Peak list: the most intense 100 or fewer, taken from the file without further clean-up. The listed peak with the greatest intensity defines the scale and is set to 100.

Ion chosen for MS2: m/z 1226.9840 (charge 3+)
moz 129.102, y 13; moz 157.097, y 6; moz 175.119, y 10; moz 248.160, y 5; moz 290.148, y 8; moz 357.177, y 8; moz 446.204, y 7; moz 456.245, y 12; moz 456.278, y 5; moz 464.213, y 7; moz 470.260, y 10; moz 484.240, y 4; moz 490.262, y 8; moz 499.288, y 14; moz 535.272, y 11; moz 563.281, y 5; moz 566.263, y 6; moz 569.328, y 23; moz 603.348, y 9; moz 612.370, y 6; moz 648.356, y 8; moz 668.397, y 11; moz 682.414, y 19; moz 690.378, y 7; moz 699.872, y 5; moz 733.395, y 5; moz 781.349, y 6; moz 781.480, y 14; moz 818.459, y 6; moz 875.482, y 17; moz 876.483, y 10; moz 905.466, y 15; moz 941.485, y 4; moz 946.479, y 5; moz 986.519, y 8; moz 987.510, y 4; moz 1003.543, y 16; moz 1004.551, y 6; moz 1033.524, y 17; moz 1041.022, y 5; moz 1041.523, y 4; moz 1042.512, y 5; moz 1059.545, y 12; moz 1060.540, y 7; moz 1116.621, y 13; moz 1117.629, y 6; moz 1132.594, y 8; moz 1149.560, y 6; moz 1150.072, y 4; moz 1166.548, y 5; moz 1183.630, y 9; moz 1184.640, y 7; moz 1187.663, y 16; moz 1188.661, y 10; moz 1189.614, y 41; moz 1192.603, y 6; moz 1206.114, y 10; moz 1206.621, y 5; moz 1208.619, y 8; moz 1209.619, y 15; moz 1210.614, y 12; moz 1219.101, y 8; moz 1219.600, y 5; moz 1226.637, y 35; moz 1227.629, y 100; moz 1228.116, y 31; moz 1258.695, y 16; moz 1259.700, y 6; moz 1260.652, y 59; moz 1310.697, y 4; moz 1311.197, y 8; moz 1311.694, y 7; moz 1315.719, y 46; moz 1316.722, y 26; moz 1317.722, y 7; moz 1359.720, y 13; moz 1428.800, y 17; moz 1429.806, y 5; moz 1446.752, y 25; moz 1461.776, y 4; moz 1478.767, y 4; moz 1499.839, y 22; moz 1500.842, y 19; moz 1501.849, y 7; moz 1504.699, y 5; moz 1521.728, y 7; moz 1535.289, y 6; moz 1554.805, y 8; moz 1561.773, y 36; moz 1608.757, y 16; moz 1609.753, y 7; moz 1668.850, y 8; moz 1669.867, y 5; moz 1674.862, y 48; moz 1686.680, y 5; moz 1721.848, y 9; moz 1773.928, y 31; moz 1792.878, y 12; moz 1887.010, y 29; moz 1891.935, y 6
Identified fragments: no ion series assigned
Call: unassigned
Measured neutral mass: 3677.930 Da

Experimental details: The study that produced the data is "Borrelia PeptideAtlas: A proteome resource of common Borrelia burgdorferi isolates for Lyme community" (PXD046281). Organism(s): Borreliella burgdorferi. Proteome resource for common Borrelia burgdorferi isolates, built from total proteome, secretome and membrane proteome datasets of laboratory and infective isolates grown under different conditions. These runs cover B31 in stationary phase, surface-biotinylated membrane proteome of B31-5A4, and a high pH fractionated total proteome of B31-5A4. Recorded for this sample: run type: fraction series; strain: B31-5A4; extract: total proteome, high pH reversed-phase fractionation; fraction: fraction 8.